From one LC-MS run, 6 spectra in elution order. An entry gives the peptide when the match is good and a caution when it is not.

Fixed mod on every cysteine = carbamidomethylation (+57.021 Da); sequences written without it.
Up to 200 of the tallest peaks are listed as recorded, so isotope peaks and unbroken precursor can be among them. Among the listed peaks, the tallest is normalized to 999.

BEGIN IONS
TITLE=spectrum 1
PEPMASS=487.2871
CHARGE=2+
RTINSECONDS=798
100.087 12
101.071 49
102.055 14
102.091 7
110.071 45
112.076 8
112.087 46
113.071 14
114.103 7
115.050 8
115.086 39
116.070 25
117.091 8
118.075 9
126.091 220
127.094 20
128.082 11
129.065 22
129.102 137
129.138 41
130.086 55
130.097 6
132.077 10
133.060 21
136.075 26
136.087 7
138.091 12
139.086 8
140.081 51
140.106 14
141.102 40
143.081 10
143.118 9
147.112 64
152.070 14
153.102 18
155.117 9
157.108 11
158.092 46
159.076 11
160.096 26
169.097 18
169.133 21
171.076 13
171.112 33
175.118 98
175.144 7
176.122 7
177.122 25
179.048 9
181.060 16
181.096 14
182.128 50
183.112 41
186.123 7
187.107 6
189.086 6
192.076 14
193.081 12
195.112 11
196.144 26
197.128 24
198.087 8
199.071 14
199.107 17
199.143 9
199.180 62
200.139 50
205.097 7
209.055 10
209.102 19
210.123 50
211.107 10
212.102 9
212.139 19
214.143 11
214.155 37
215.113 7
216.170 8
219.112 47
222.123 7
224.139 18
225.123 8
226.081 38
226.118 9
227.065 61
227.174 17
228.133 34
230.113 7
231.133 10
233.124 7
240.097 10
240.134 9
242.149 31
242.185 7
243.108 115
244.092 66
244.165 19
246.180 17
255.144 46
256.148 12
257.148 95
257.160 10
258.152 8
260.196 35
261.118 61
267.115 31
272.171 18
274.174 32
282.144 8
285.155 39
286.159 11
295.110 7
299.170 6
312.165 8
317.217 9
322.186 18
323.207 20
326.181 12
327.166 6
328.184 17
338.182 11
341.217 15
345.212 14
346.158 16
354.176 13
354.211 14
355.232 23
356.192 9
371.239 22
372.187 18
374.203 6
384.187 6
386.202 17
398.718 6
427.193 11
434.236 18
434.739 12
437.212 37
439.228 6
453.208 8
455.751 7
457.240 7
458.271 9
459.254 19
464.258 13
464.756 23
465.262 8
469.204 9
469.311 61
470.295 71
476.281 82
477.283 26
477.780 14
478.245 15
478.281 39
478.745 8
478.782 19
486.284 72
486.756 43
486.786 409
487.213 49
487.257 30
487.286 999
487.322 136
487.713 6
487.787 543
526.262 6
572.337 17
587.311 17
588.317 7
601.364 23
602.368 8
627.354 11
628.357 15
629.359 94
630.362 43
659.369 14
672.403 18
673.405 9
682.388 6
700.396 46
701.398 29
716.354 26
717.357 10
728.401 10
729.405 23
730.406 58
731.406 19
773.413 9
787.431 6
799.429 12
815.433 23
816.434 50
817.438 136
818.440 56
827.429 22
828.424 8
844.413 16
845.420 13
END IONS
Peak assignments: none
Sequence: unidentified
Neutral mass: 972.560 Da

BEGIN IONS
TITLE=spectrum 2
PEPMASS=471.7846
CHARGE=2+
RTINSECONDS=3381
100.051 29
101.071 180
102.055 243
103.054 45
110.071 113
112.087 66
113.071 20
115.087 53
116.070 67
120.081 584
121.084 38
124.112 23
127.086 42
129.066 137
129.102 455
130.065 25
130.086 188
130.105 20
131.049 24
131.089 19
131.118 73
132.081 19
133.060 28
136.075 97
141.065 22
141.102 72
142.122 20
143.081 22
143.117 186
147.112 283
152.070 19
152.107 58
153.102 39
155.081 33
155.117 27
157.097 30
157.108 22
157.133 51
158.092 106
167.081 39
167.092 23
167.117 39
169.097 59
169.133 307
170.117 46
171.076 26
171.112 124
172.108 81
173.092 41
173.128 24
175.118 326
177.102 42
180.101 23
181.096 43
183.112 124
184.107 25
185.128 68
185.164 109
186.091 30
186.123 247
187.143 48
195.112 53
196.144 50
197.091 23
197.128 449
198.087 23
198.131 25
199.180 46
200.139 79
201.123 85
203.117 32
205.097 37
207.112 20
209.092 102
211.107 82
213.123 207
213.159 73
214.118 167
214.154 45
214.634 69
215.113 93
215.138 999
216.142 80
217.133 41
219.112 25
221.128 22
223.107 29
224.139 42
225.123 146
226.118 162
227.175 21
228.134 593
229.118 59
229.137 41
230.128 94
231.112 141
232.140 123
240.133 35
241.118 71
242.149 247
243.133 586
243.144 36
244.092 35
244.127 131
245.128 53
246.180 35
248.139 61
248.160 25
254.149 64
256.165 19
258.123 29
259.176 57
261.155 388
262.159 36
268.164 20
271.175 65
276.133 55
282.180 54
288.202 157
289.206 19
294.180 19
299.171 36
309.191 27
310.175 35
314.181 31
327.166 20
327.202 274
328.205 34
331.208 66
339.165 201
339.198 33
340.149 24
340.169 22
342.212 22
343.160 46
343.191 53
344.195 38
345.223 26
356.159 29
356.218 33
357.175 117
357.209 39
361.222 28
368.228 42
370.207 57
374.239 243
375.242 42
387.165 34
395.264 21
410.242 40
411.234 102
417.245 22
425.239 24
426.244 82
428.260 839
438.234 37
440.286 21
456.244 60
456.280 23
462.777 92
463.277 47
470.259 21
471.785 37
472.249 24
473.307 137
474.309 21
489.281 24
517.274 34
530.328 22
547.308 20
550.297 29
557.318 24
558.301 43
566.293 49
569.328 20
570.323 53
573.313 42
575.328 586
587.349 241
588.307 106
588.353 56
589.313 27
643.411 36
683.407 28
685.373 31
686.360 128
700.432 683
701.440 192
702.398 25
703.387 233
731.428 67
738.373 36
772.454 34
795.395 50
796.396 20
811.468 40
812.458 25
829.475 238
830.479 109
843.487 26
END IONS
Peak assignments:
- 147.112: y(1)
- 261.155: y(2)
- 374.239: y(3)
- 587.349: y(5)
- 294.180: y(5)^2
- 700.432: y(6)
- 829.475: y(7)
- 243.133: b(2)
- 356.218: b(3)
- 569.328: b(5)
- 129.102: y(1)-H2O
- 130.086: y(1)-NH3
- 243.144: y(2)-H2O
- 244.127: y(2)-NH3
- 357.209: y(3)-NH3
- 456.280: y(4)-NH3
- 570.323: y(5)-NH3
- 683.407: y(6)-NH3
- 811.468: y(7)-H2O
- 225.123: b(2)-H2O
- 215.138: a(2)
- 462.777: precursor-H2O^2
- 471.785: precursor^2
- 327.202: internal INV
- 339.165: internal EIN-H2O
- 357.175: internal EIN
- 440.286: internal INVL
- 456.244: internal EINV
- 102.055: Imm-E
- 130.105: y(1)-H2O M+1
- 131.089: y(1)-NH3 M+1
- 216.142: a(2) M+1
- 245.128: y(2)-NH3 M+1
- 262.159: y(2) M+1
- 328.205: internal INV M+1
- 340.169: internal EIN-H2O M+1
- 375.242: y(3) M+1
- 463.277: precursor-H2O^2 M+1
- 588.353: y(5) M+1
- 701.440: y(6) M+1
- 830.479: y(7) M+1
Sequence: LEINVLNK
Match confidence: good
Close rivals: none
Cleavages seen: 6 of 7 | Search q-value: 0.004 | Neutral mass: 941.555 Da

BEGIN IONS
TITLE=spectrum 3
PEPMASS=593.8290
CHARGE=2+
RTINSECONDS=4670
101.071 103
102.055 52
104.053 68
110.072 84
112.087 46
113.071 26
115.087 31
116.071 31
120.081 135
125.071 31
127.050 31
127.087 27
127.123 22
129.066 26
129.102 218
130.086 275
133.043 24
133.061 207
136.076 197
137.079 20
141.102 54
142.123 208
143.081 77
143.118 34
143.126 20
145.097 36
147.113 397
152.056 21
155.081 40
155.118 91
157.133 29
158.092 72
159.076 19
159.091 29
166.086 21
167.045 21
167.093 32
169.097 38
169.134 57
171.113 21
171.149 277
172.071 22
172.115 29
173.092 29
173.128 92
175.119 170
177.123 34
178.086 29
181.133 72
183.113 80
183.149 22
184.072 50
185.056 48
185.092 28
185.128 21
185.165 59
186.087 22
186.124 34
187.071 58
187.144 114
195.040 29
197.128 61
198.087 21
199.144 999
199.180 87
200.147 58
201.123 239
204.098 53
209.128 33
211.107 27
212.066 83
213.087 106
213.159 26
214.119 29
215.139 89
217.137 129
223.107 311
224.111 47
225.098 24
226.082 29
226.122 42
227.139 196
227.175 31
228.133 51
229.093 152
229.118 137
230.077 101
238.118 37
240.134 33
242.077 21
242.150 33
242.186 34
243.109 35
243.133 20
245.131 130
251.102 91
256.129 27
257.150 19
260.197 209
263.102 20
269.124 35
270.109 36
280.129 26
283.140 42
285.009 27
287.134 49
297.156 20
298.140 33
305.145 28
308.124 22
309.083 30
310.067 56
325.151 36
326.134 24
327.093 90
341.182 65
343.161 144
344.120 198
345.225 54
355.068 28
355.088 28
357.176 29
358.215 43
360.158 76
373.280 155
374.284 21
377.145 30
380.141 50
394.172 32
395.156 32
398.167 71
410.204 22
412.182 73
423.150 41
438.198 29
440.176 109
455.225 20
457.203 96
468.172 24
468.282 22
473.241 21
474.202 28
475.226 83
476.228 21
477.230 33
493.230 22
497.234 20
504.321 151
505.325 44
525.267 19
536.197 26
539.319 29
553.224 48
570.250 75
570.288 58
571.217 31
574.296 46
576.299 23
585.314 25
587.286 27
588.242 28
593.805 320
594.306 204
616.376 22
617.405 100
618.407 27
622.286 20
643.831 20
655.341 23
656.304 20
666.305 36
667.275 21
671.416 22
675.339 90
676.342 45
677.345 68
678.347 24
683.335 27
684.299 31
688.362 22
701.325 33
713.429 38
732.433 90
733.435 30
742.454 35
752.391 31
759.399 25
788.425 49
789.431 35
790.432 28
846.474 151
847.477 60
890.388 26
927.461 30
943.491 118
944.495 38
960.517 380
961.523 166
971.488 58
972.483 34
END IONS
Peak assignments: none
Sequence: none found
Neutral mass: 1185.643 Da

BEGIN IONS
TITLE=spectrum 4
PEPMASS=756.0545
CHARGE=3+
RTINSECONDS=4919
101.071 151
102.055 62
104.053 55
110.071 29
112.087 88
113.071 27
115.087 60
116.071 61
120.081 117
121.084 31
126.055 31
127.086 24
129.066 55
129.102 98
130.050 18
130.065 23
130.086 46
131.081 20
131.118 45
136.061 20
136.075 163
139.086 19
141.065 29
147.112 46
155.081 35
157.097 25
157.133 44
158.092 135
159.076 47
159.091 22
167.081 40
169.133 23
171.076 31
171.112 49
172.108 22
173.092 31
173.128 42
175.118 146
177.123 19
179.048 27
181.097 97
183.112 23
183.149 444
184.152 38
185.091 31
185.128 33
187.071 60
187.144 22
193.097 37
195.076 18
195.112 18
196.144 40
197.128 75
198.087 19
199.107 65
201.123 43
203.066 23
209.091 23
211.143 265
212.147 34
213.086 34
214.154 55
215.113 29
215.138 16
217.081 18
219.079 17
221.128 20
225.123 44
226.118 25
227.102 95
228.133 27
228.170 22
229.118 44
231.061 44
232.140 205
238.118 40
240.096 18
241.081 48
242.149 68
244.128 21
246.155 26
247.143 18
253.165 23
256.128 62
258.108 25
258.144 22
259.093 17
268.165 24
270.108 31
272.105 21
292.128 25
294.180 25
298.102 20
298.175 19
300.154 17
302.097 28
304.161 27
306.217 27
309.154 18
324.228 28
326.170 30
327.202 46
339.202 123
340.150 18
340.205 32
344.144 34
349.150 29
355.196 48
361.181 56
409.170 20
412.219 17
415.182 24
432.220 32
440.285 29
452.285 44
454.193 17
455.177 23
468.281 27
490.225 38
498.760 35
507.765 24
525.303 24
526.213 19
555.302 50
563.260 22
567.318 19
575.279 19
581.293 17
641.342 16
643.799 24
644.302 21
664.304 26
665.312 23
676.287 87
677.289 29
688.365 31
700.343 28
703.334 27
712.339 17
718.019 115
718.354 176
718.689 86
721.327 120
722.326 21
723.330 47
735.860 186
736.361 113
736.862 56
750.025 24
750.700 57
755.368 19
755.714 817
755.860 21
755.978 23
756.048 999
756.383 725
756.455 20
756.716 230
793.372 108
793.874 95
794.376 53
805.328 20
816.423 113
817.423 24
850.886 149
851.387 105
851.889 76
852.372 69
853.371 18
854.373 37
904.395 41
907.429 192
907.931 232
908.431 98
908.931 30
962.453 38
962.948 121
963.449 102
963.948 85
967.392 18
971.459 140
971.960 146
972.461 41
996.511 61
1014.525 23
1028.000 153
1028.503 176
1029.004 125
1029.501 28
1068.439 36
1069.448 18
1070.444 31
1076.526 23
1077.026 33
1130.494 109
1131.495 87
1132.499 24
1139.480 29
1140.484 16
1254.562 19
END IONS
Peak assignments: none
Sequence: none found
Neutral mass: 2265.142 Da

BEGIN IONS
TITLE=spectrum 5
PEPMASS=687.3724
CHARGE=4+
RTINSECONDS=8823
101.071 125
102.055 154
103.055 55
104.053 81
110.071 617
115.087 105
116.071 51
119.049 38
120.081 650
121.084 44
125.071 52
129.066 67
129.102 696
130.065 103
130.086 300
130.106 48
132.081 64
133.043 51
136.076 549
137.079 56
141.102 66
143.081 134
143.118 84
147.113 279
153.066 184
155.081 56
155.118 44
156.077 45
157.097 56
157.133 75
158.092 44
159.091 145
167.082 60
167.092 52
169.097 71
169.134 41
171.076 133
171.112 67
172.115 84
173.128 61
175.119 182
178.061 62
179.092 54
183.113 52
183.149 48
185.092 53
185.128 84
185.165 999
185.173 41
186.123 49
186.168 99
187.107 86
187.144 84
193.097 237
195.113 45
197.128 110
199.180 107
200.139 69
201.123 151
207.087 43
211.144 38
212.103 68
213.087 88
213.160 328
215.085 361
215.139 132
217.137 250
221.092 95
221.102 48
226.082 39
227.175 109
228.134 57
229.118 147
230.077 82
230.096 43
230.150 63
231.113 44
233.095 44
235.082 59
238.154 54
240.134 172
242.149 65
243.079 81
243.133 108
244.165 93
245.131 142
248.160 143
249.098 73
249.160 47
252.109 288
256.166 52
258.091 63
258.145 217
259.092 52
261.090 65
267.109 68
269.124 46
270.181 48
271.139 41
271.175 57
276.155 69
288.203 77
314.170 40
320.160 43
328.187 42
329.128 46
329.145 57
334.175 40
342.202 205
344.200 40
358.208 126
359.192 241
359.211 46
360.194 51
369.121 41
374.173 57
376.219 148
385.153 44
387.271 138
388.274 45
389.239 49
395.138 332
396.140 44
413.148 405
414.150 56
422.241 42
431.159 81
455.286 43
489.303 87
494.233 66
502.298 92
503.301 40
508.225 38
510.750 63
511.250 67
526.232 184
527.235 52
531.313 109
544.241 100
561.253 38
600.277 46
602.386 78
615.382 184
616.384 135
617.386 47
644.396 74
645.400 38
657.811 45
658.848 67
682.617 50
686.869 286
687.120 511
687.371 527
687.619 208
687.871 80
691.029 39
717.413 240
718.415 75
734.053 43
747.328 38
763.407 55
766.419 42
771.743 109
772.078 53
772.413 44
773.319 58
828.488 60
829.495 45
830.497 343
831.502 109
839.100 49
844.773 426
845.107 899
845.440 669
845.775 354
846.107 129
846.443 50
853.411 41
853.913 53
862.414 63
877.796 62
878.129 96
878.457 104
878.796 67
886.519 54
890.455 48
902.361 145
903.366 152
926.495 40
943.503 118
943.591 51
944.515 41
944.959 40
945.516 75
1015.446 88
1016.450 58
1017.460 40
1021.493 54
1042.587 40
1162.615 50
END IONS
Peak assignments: none
Sequence: no reliable match
Neutral mass: 2745.460 Da

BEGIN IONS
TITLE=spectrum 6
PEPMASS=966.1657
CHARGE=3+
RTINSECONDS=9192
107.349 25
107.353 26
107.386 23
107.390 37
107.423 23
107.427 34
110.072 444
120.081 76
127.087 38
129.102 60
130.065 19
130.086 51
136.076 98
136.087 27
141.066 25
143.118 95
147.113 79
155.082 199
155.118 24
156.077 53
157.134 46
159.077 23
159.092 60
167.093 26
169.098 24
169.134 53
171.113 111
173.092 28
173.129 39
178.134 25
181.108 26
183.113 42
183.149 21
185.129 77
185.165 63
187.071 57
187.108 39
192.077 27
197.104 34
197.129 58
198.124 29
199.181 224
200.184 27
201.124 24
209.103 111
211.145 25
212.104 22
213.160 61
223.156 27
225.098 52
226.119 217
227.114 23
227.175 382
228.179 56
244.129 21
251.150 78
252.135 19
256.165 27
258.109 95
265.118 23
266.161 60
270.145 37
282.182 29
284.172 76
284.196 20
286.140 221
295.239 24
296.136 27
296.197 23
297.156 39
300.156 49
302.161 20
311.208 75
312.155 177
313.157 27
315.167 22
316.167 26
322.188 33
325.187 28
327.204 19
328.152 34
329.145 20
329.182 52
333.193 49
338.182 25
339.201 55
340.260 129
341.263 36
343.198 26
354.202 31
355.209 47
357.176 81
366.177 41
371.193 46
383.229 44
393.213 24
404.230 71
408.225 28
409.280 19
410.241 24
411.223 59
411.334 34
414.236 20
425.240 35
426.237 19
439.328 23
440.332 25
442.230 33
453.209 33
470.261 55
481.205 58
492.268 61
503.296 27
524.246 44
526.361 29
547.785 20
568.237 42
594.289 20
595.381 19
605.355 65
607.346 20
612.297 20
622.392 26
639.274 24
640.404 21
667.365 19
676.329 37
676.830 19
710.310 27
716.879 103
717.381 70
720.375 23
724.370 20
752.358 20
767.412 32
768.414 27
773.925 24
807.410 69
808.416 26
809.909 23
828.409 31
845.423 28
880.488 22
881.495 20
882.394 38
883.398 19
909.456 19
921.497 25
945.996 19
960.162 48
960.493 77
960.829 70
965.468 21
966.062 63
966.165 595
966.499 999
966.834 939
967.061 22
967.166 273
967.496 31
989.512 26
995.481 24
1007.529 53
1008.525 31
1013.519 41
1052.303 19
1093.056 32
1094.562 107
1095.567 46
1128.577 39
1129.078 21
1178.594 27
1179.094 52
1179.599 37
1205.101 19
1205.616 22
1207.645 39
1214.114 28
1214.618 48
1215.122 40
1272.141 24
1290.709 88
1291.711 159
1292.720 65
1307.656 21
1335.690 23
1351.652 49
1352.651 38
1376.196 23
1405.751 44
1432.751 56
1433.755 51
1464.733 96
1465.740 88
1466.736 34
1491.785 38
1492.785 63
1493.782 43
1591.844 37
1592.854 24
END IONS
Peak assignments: none
Sequence: unassigned
Neutral mass: 2895.475 Da

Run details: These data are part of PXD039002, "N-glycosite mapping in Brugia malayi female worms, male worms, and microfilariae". The sample material stems from Brugia malayi. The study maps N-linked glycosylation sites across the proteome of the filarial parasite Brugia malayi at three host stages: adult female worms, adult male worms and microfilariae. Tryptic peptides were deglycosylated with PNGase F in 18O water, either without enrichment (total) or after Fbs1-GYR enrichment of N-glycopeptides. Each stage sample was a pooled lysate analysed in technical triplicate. Sample conditions: material: microfilariae; time: microfilariae; treatment: PNGase F deglycosylation in 18O water; extract: total tryptic peptides (no enrichment). Protease used: trypsin. Fragmentation: HCD; instrument: Q Exactive.